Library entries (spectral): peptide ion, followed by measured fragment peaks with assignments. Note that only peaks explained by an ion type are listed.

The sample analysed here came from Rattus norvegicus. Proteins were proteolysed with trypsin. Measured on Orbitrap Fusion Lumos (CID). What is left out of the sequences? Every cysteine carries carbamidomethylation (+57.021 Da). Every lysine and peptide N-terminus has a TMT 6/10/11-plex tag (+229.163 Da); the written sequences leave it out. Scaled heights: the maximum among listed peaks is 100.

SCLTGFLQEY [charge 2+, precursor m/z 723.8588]
293.118 20 y2-H2O
439.177 24 y3
714.864 53 precursor-H2O²⁺
748.377 8 b5
756.378 14 y6
857.395 7 y7
895.453 100 b6
1008.539 76 b7
1136.594 98 b8
Confidence: 99%